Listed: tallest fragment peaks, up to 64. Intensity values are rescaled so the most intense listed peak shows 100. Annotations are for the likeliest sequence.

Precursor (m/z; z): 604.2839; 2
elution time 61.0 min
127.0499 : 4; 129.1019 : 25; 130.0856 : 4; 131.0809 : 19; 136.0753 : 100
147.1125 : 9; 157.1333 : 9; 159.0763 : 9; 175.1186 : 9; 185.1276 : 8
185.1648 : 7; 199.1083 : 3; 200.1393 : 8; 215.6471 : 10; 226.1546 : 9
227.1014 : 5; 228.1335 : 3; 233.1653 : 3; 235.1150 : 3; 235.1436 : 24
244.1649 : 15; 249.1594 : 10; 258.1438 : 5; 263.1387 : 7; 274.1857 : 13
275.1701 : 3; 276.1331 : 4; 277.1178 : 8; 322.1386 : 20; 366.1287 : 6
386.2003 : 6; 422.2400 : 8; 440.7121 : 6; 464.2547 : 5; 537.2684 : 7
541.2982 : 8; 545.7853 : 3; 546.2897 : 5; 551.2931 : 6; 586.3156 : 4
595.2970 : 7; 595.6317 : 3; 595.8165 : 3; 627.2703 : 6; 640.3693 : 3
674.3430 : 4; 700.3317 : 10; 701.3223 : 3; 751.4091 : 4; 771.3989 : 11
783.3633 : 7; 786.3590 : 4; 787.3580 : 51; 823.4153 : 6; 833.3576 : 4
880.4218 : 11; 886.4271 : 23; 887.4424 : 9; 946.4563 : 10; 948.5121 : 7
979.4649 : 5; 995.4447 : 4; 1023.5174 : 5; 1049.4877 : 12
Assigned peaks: 147.11 y1, 275.17 y2, 422.24 y3, 537.27 y4, 700.33 y5, 787.36 y6, 886.43 y7, 1049.49 y8, 159.08 b2, 322.14 b3, 129.10 y1-H2O, 130.09 y1-NH3, 258.14 y2-NH3, 131.08 a2, 235.14 int(YV-CO), 263.14 int(YV), 276.13 int(FQ), 366.13 int(SYD), 136.08 immonium Y
What it could be:
1) SAYVSYDFQK | 0.99
Molecular formula: C56H78N12O18; Theoretical neutral mass: 1206.5557 Da; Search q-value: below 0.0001; Observed mass: 1206.553 Da

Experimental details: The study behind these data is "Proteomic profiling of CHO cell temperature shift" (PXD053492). Sample: Cricetulus griseus. Experimental condition: strain: CHO-K1 (monoclonal antibody producing); material: cells; medium: SFM-II; treatment: 37 °C (no shift). The digestion used trypsin. The spectra come from Orbitrap Eclipse, and fragmentation was by HCD.